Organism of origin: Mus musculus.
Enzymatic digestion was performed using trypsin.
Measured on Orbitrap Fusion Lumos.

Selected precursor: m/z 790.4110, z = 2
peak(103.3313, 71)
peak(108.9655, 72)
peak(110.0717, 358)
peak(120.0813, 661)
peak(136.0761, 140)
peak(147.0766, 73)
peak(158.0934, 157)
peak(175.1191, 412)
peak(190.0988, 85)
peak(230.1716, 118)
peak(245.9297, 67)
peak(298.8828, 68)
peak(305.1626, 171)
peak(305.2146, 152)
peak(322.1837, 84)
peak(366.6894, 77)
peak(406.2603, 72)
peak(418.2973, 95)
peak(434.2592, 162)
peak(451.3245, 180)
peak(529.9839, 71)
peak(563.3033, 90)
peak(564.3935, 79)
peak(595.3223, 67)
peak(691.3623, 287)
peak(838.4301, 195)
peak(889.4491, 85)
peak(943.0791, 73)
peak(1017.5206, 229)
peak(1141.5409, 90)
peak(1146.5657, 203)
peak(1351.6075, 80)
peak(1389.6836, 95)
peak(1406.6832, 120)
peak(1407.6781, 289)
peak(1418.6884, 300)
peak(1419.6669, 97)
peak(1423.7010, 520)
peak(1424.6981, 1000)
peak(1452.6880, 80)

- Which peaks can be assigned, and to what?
  y1+ 175.1191, y5+ 595.3223, y8+ 1017.5206, y9+ 1146.5657, b1+ 434.2592, b2+ 563.3033, b3+ 691.3623, b4+ 838.4301, y1-NH3+ 158.0934, y2-NH3+ 305.1626, a1+ 406.2603, imm. F 120.0813, cleaved tag 305.2146

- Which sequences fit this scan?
  (tmtpro)-EEQFFSSVFR (secure)

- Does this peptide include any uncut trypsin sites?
  There are none.

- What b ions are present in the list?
  b1, b2, b3 and b4.

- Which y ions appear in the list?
  y1, y5, y8 and y9.